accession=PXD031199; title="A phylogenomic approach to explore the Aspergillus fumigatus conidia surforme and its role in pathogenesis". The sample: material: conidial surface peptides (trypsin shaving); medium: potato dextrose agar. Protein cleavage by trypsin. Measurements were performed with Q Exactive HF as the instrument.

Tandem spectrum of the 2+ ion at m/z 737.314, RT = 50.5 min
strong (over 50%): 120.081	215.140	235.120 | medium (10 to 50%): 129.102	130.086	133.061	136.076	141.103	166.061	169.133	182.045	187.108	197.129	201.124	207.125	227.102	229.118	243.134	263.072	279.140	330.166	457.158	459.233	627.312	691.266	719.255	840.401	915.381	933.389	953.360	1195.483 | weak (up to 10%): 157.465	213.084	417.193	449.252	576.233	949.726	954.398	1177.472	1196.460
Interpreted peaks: 120.081 = imm. F, 215.140 = a2+, 243.134 = b2+, 279.140 = y2+, 330.166 = y3-CH4SO+, 457.158 = PEDD internal, 459.233 = b4-H2O+, 691.266 = PHPEDD internal, 719.255 = PEDDFD internal, 915.381 = b8-H2O+, 933.389 = b8+, 1177.472 = b10-H2O+, 1195.483 = b10+
Putative peptide: EIPHPEDDFDM(ox)L, favoured
Observed mass: 1472.613 Da